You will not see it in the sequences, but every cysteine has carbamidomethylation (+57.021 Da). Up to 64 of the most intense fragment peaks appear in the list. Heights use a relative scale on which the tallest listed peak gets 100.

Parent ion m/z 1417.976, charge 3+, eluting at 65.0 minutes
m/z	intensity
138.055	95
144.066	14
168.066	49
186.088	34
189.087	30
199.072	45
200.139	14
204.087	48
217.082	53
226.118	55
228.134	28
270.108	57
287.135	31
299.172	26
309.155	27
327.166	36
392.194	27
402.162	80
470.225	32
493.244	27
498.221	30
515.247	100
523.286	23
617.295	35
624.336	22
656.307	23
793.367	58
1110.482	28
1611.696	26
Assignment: DTANLFPQTTLTLSM[+15.9949]QPDTEGTFDVECLTTDHYTGGMK [low]
Peak labels: 186.09 (internal AN), 189.09 (a2), 199.07 (b2-H2O), 200.14 (internal NL-CO), 217.08 (b2), 226.12 (internal PQ), 228.13 (internal NL), 270.11 (b3-H2O), 287.14 (internal TAN), 299.17 (internal ANL), 309.16 (internal PQT-H2O), 327.17 (internal PQT), 392.19 (y4), 402.16 (b4), 493.24 (y5), 498.22 (b5-NH3), 515.25 (b5), 656.31 (y6), 793.37 (y7), 1110.48 (y10), 1611.70 (y14)

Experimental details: Sample: Equus caballus. The sample: material: synovial fluid; health: osteoarthritis; extract: ProteoMiner low-abundance protein enrichment, on-bead tryptic digest. Peptides were generated by digestion with trypsin. The measurements were made on Q Exactive.